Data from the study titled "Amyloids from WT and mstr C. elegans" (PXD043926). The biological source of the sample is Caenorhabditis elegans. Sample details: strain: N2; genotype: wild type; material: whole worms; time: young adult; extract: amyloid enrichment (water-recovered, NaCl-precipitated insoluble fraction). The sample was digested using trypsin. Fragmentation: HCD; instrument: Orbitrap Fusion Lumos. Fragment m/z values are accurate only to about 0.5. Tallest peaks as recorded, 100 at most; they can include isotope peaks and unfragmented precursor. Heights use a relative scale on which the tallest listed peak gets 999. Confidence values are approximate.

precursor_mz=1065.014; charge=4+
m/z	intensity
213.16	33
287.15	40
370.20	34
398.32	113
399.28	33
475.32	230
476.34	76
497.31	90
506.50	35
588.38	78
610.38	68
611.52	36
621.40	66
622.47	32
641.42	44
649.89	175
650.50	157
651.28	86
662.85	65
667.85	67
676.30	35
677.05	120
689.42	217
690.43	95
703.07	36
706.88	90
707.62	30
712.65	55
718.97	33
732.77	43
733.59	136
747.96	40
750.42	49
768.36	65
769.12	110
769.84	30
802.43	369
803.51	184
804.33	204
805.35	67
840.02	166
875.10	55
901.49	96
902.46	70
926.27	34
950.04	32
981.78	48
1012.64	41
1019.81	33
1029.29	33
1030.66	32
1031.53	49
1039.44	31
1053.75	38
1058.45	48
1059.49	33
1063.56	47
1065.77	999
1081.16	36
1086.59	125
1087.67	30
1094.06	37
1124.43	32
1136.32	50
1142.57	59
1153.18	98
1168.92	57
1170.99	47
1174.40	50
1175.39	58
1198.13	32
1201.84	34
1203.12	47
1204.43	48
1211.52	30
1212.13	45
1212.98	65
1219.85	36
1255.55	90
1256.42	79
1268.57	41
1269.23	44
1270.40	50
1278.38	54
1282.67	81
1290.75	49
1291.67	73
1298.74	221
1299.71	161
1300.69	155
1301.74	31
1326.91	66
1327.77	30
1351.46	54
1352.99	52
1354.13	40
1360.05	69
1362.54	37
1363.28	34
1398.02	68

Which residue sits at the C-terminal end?
R, that is, arginine.

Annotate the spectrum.
y7 802.43
y4 475.32
y12 1298.74
y6 689.42
b14++ 804.33
y7 iso1 803.51
y12++ 649.89
y12 iso1 1299.71
y10 1086.59
y8 901.49
y6 iso1 690.43
y5 588.38
y4 iso1 476.34
y8 iso1 902.46
b13++ 768.36
b16++ 875.10
y24++ 1290.75
y2-NH3 287.15
y19++ 1081.16
b11++ 676.30
y10 iso1 1087.67

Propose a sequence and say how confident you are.
LC[Carbamidomethyl]YVAHDFESELAAAASSSSLEKSYELPDGQVITIGNER, probability 99%

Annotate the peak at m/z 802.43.
The identity of the m/z 802.43 peak is y7: the last 7 residues (ITIGNER), charge 1+.

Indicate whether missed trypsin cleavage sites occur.
1; cleavage was missed after K23.

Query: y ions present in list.
y4, y5, y6, y7, y8, y10, y12, y19 and y24.

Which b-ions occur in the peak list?
b11, b13, b14 and b16.